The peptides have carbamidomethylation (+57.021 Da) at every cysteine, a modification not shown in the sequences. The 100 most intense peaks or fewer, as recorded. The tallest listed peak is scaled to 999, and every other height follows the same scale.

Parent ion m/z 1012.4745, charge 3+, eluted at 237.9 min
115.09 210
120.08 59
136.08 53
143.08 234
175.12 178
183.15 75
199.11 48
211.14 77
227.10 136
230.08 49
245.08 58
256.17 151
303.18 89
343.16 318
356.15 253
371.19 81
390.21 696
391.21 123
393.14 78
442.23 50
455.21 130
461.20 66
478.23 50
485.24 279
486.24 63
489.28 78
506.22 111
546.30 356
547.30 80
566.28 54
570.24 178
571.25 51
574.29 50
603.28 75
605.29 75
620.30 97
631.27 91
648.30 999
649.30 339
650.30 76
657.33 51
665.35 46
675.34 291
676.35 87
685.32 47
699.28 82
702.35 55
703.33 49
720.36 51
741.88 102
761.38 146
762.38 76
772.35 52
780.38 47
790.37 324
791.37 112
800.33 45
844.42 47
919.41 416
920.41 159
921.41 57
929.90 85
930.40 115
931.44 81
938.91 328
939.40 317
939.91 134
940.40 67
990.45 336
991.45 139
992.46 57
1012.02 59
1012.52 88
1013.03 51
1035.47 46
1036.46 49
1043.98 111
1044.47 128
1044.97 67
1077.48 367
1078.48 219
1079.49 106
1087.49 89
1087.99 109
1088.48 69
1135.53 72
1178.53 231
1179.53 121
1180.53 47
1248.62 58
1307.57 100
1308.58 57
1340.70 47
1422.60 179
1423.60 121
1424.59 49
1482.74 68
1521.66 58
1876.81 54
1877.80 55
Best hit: (+43.01)-VLDNYLTSPLPEEVDETSAEDEGVSQR - very strong
Calculated monoisotopic mass: 3034.3891 Da
Precursor error: +4.1 ppm
Intensity explained: 89%
Bond coverage: 23 of 26
Precursor neutral mass: 3034.402 Da
Interpreted peaks:
- 115.09: a1
- 136.08: Y immonium
- 143.08: b1
- 175.12: y1
- 183.15: internal PL-CO
- 199.11: internal PE-CO
- 211.14: internal PL
- 227.10: internal PE
- 230.08: internal DN
- 245.08: internal DE
- 256.17: b2
- 303.18: y2
- 343.16: internal LDN
- 356.15: internal PEE
- 371.19: b3
- 390.21: y3
- 391.21: y3 13C
- 393.14: internal DNY
- 455.21: internal PEEV
- 485.24: b4
- 486.24: b4 13C
- 489.28: y4
- 506.22: internal LDNY
- 546.30: y5
- 547.30: y5 13C
- 566.28: internal PLPEE
- 570.24: internal PEEVD
- 571.25: internal PEEVD 13C
- 620.30: a5
- 631.27: b5-NH3
- 648.30: b5
- 649.30: b5 13C
- 650.30: b5 13C2
- 657.33: y6-H2O
- 665.35: internal PLPEEV
- 675.34: y6
- 676.35: y6 13C
- 699.28: internal PEEVDE
- 761.38: b6
- 762.38: b6 13C
- 772.35: y7-H2O
- 790.37: y7
- 791.37: y7 13C
- 844.42: b7-H2O
- 919.41: y8
- 920.41: y8 13C
- 921.41: y8 13C2
- 929.90: y17-H2O++
- 930.40: y17-NH3++
- 931.44: b8-H2O
- 938.91: y17++
- 939.40: y17++ 13C
- 939.91: y17++ 13C2
- 990.45: y9
- 991.45: y9 13C
- 992.46: y9 13C2
- 1043.98: y19++
- 1044.47: y19++ 13C
- 1044.97: y19++ 13C2
- 1077.48: y10
- 1078.48: y10 13C
- 1079.49: y10 13C2
- 1087.49: y20++
- 1087.99: y20++ 13C
- 1088.48: y20++ 13C2
- 1178.53: y11
- 1179.53: y11 13C
- 1180.53: y11 13C2
- 1307.57: y12
- 1308.58: y12 13C
- 1422.60: y13
- 1423.60: y13 13C
- 1521.66: y14
- 1876.81: y17
- 1877.80: y17 13C

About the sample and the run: The sample originates from Homo sapiens. Conditions of this sample: material: cell line; strain: KURAMOCHI. The proteins had been digested by trypsin. Fragmentation type: HCD.